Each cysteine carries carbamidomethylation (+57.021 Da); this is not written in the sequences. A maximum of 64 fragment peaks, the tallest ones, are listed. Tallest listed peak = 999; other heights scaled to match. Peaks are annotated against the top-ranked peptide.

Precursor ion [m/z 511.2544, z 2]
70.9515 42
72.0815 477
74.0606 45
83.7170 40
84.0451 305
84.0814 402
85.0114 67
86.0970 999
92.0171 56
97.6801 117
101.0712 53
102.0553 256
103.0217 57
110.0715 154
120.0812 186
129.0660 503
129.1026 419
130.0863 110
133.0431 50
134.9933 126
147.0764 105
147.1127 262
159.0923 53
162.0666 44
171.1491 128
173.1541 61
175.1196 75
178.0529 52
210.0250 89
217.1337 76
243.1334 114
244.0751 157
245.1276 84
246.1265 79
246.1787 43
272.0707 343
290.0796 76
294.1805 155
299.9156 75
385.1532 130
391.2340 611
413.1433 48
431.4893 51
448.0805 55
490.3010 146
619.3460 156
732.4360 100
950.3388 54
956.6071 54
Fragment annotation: 147.1127 y1 +K, 294.1805 y2 +F, 391.2340 y3 +P, 490.3010 y4 +V, 619.3460 y5 +E, 732.4360 y6 +I, 290.0796 b2 +EC, 129.1026 y1-H2O, 130.0863 y1-NH3, 272.0707 b2-H2O, 385.1532 b3-H2O, 102.0553 a1, 217.1337 int PF-CO, 243.1334 int IE, 245.1276 int PF, 72.0815 imm V, 84.0451 imm E-H2O, 84.0814 imm K-NH3, 86.0970 imm L/I, 120.0812 imm F, 133.0431 imm C(cam)
Best match: ECIEVPFK - very strong, 99%
Chemical formula: C46H72N10O14S | Theoretical neutral mass: 1020.4950 Da | Explained intensity: 69% | Backbone bonds with an ion: 6 of 7 | Neutral mass: 1020.494 Da | Residues the ladder does not order: E1-C2

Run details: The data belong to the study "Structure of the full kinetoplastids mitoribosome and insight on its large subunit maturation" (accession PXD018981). Organisms in this study: Leishmania tarentolae and Trypanosoma cruzi cruzi. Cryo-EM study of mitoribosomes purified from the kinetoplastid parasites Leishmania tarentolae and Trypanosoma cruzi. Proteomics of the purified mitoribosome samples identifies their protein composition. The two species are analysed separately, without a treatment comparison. The mass spectrometer used for acquisition was Q Exactive.